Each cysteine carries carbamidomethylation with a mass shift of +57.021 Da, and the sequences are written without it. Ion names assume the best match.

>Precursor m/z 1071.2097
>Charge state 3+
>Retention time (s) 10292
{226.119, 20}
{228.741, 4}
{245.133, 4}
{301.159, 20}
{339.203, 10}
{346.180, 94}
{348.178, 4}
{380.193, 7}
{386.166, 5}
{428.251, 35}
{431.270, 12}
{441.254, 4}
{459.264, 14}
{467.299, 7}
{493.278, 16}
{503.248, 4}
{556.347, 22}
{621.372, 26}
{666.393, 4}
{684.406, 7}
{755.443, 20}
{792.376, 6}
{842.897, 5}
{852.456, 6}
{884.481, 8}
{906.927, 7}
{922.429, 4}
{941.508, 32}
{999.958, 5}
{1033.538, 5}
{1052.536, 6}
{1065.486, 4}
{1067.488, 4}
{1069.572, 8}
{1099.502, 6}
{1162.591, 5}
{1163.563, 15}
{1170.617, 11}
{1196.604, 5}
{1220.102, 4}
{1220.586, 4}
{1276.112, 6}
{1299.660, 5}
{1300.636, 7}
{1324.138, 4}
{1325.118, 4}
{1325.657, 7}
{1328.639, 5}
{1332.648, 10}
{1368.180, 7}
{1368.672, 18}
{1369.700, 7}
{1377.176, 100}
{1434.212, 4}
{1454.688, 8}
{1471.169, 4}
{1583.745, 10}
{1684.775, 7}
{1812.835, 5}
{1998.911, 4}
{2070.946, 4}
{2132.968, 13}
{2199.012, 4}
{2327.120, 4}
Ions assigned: 1377.176 is y24 2+, 346.180 is b3, 428.251 is y4, 941.508 is y9, 621.372 is internal-PGPQLK, 556.347 is y5, 226.119 is internal-PQ, 755.443 is y7, 1368.672 is y24-NH3 2+, 493.278 is internal-PGPQL, 459.264 is b4, 2132.968 is y18, 431.270 is a4, 1170.617 is y11, 339.203 is internal-PQL, 884.481 is y8, 1069.572 is y10, 684.406 is y6, 467.299 is internal-PQLK, 1368.180 is y24-H2O 2+, 380.193 is internal-PGPQ, 1052.536 is y10-NH3, 1328.639 is b23 2+, 386.166 is internal-QGEA, 1299.660 is y12, 1220.586 is b21-NH3 2+, 245.133 is internal-LM, 441.254 is b4-H2O
Proposed peptides:
- TLMIPGPQLKPWEEYEETQGEAQKPQLA, probability 90%
Modifications: none
Molecular formula: C144H223N35O46S
Cleavages seen: 12 of 27
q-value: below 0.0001
Species: Mus musculus
Residues whose order the peaks leave open: T1-M3, P5-K10, P11-E16, P25-A28

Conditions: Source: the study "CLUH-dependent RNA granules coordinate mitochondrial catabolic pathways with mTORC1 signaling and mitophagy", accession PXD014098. Sample organism: Mus musculus. Sample conditions: material: primary hepatocytes; genotype: liver-specific Cluh knockout. Peptides were generated by digestion with trypsin. The instrument was Q Exactive, and the fragmentation method was HCD.